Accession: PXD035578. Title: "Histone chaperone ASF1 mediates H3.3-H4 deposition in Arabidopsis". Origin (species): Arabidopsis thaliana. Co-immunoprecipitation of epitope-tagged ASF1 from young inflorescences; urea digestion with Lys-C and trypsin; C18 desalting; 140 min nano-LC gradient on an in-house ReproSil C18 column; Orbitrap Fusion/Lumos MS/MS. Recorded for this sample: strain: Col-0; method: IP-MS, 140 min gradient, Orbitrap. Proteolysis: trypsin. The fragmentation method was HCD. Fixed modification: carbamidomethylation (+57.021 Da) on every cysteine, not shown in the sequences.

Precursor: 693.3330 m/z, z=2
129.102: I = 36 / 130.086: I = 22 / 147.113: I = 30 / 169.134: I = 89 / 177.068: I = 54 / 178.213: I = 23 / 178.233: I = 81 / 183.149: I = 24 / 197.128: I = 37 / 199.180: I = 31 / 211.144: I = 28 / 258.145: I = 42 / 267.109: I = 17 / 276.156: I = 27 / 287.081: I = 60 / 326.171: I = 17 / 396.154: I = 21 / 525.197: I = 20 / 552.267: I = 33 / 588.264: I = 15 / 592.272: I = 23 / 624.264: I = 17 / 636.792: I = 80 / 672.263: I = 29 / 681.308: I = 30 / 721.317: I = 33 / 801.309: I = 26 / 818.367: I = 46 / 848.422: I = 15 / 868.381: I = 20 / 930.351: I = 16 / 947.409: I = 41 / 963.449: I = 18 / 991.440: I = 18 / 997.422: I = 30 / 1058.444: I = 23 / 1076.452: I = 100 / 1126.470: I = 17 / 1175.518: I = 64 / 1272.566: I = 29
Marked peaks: y1 +K at 147.113 | y2 +E at 276.156 | y4 +FE at 552.267 | y5 +E at 681.308 | y6 +H at 818.367 | y7 +E at 947.409 | y8 +E at 1076.452 | y9 +V at 1175.518 | y9 2+ at 588.264 | y10 +P at 1272.566 | y10 2+ at 636.792 | b2 +IP at 211.144 | y1-H2O at 129.102 | y1-NH3 at 130.086 | y2-H2O at 258.145 | y8-H2O at 1058.444 | b8-H2O at 963.449 | a2 at 183.149 | int PV-CO at 169.134 | int PV at 197.128 | int EH at 267.109 | int PVE at 326.171 | int EEH at 396.154 | int EEHE at 525.197 | int PVEEH at 592.272 | int PVEEHE at 721.317
What it could be:
- IPVEEHEFEEK 0.99
PTMs: none; Formula: C62H92N14O22; Calculated mass: 1384.6511 Da; Matched intensity: 68%; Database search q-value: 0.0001; Measured neutral mass: 1384.651 Da; Order not shown by the fragments: F8-E9